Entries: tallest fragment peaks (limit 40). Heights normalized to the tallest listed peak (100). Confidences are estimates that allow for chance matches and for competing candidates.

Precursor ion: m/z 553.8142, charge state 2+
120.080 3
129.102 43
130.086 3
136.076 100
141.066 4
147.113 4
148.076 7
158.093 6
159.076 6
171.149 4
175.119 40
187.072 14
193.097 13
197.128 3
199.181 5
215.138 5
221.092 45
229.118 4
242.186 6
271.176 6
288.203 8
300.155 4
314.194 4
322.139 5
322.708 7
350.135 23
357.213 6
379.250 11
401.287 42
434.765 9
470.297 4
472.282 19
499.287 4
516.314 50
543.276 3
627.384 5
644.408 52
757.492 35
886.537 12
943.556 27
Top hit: YGELKDILR
How sure: confident, 99%
PTMs: none
Formula: C50H83N13O15
Monoisotopic mass: 1105.6132 Da
Explained intensity: 87%
Bond coverage: 8 of 8
Protein: Outer membrane protein beta-barrel domain-containing protein (TDE_2508, Q73JV3)
Residues: 261-269
Observed mass: 1105.614 Da
Residues whose order the peaks leave open: none
Explained peaks: 136.076 [Y immonium]; 158.093 [y1-NH3]; 159.076 [int(GE-CO)]; 175.119 [y1]; 187.072 [int(GE)]; 193.097 [a2]; 221.092 [b2]; 229.118 [int(DI)]; 242.186 [int(LK)]; 271.176 [y2-NH3]; 288.203 [y2]; 300.155 [int(GEL)]; 314.194 [y5-NH3++]; 322.139 [a3]; 322.708 [y5++]; 350.135 [b3]; 357.213 [int(LKD)]; 379.250 [y6++]; 401.287 [y3]; 434.765 [y7-H2O++]; 470.297 [int(LKDI)]; 472.282 [y8++]; 499.287 [y4-NH3]; 516.314 [y4]; 627.384 [y5-NH3]; 644.408 [y5]; 757.492 [y6]; 886.537 [y7]; 943.556 [y8]

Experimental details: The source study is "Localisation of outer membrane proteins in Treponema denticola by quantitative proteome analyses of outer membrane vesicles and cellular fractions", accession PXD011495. The sample under study is from Treponema denticola ATCC 35405. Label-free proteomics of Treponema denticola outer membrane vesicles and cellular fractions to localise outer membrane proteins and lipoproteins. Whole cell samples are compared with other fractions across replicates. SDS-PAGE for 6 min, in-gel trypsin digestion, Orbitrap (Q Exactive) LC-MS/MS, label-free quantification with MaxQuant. Recorded for this sample: strain: ATCC 35405. The peptides come from proteins digested with trypsin. Data acquired on Q Exactive.